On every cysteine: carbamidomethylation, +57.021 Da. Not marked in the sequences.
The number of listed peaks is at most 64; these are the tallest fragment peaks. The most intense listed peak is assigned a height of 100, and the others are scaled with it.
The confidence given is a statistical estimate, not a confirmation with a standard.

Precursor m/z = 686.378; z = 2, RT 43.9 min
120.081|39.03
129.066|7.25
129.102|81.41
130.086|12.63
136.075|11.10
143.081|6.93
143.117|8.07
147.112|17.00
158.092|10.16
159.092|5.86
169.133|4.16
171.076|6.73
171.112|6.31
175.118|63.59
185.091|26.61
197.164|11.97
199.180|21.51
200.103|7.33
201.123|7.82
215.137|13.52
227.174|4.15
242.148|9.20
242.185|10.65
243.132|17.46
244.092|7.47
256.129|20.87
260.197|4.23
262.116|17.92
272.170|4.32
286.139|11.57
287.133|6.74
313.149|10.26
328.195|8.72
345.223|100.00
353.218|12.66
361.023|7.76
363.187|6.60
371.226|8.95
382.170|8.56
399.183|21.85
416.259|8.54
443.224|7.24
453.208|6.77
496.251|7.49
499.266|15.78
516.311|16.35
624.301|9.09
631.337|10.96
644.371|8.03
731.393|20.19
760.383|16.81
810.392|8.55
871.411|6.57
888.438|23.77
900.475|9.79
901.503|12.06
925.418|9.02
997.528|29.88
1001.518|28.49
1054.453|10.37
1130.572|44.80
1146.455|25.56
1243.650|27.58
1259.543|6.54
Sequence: KLELQEDIVER
Match confidence: secure
Monoisotopic mass: 1370.7405 Da | From protein: URB2 ribosome biogenesis 2 homolog (S. cerevisiae) (Urb2, E9Q7L1) | Protein's organism: Mus musculus | Order taken from the database: I8-E10
Peak labels:
- 175.118: y1
- 516.311: y4
- 631.337: y5
- 760.383: y6
- 888.438: y7
- 1001.518: y8
- 1130.572: y9
- 1243.650: y10
- 242.185: b2
- 371.226: b3
- 158.092: y1-NH3
- 287.133: y2-NH3
- 871.411: y7-NH3
- 353.218: b3-H2O

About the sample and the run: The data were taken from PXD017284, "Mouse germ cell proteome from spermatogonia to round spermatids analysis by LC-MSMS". This sample is of Mus musculus origin. Sample details: material: male germ cells; fraction: fraction 1. Enzyme: trypsin. How were the spectra acquired? On Q Exactive HF, using HCD.